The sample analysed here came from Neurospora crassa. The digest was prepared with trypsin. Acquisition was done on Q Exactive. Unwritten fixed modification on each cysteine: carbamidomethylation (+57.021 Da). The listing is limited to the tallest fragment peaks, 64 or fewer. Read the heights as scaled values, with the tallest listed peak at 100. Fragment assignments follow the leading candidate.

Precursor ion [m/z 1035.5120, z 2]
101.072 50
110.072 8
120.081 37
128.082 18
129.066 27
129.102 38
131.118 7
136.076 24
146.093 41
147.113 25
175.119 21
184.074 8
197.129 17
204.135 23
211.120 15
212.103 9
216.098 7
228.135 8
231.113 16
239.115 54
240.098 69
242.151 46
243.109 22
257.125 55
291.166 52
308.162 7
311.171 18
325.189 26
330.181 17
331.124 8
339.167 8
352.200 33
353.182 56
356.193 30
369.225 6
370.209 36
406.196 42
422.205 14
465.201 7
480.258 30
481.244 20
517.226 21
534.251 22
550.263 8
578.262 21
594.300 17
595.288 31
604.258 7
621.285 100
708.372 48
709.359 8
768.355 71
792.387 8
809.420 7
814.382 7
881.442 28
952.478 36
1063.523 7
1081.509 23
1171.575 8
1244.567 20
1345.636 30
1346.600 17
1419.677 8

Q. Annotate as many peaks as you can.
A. y1 +K = 147.113; y2 +G = 204.135; y3 +S = 291.166; y4 +D = 406.196; y5 +Q = 534.251; y6 +S = 621.285; y7 +F = 768.355; y8 +L = 881.442; y9 +A = 952.478; y10 +E = 1081.509; y11 +Y = 1244.567; y12 +T = 1345.636; b2 +QQ = 257.125; b3 +L = 370.209; y1-H2O = 129.102; y5-NH3 = 517.226; y6-NH3 = 604.258; y10-H2O = 1063.523; b2-H2O = 239.115; b2-NH3 = 240.098; b3-H2O = 352.200; b3-NH3 = 353.182; b4-H2O = 480.258; b4-NH3 = 481.244; b5-H2O = 594.300; b5-NH3 = 595.288; b6-NH3 = 708.372; b7-NH3 = 809.420; b10-H2O = 1171.575; a1 = 101.072; SQ internal = 216.098; NL internal = 228.135; QL internal = 242.151; QN internal = 243.109; SQD internal = 331.124; LQN internal = 356.193; TYEA internal = 465.201; imm(F) = 120.081; imm(Y) = 136.076

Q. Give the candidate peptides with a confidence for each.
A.
1. QQLQNLTYEALFSQDSGK | almost certain, 99%

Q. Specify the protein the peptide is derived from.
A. Non-repetitive nucleoporin (NCU04463, Q7RYE4), residues 829 to 846.

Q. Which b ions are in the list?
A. b2 and b3.

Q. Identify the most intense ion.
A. m/z 621.285 is assigned as y6, that is, the last 6 residues (SQDSGK), charge 1+.